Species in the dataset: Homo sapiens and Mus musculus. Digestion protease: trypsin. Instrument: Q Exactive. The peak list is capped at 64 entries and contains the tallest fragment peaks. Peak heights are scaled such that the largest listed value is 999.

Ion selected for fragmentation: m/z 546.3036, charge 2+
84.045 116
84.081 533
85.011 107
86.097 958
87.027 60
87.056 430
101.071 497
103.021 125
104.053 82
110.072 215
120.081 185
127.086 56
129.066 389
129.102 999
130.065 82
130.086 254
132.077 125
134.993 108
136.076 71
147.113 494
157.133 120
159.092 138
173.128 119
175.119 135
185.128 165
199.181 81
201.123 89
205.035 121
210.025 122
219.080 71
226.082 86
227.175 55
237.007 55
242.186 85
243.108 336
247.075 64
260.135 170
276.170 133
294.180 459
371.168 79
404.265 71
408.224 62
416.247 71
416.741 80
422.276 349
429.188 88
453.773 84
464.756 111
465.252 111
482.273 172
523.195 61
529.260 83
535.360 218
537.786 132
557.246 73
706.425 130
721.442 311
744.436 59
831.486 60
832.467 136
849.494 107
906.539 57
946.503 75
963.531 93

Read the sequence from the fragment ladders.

With a charge of 2+, the precursor at m/z 546.3036 amounts to 1090.593 Da as a neutral molecule.

Reading from the C-terminal end, the y series starts at water plus a proton (19.018):
y1 147.113: +128.095 = K
y2 294.180: +147.067 = F
y3 422.276: +128.096 = K
y4 535.360: +113.084 = L/I
y5 721.442: +186.082 = W
y6 849.494: +128.052 = Q
y7 963.531: +114.037 = N
Difference between MH+ and the last y ion: 128.07 = a gap consistent with Q, or A + G

b series read N-terminus first; origin at a proton (1.007):
b? 129.066: +128.059 = a gap consistent with Q, or A + G
b? 243.108: +114.042 = N
b? 371.168: +128.060 = Q
b? 557.246: +186.078 = W

Combined: [128.059 Da]NQWLKFK. These steps give only the mass of each gap. Any L could be I.

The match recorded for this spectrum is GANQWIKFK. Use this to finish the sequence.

- GA: calculated 128.059, observed 128.059
The peptide's calculated mass is 1090.592 Da.

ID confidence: near certain
Ions assigned:
  84.045 imm Q-NH3
  84.081 imm K-NH3
  86.097 imm L/I
  87.056 imm N
  101.071 a2
  120.081 imm F
  129.066 b2
  129.102 y1-H2O
  130.086 y1-NH3
  147.113 y1
  159.092 imm W
  226.082 b3-NH3
  242.186 internal IK
  243.108 b3
  276.170 y2-H2O
  294.180 y2
  371.168 b4
  404.265 y3-H2O
  416.741 y6-NH3++
  422.276 y3
  429.188 internal NQW
  482.273 y7++
  535.360 y4
  537.786 prec-NH3++
  557.246 b5
  721.442 y5
  832.467 y6-NH3
  849.494 y6
  963.531 y7